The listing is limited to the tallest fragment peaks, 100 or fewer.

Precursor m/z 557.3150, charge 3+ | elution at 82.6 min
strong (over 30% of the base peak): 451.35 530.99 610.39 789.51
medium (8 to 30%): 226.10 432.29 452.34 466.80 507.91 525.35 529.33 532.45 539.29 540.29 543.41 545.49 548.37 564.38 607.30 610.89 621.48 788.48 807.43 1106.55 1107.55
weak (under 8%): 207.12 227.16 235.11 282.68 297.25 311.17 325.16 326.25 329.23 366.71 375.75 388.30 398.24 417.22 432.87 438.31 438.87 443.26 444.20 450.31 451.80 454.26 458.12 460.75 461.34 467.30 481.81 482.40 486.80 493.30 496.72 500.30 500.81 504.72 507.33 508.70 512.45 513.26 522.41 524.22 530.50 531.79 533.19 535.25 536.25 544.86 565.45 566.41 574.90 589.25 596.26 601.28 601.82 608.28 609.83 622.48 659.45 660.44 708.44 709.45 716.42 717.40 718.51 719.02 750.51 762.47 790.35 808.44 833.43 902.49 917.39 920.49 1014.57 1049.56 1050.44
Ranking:
1) SFGTDVTVIEGLK[+304.2071] (confidence 0.99)
Share of listed intensity explained: 40% | Cleavages seen: 8 of 12 | Protein match: Dihydrolipoyl dehydrogenase (KY5_2165, A0A291Q6R6) | Observed mass: 1668.923 Da
Peaks accounted for:
451.35 y1
226.10 y1++
564.38 y2
621.48 y3
750.51 y4
432.29 y5++
481.81 y6++
532.45 y7++
235.11 b2
607.30 b6
708.44 b7
807.43 b8
920.49 b9
1049.56 b10
525.35 b10++
1106.55 b11
610.39 b12++
207.12 a2
565.45 y2 isotope
608.28 b6 isotope
622.48 y3 isotope
808.44 b8 isotope
1050.44 b10 isotope
1107.55 b11 isotope

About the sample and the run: The sample was sourced from Streptomyces formicae. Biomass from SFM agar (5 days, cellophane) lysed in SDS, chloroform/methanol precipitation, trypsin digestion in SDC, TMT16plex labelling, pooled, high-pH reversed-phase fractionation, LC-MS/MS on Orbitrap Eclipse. The sample: material: whole-cell biomass; medium: SFM agar; time: 5 days growth. Protease for the digest: trypsin. Note that the data were acquired on Orbitrap Eclipse with CID fragmentation. Fragment tolerance: 0.5 m/z.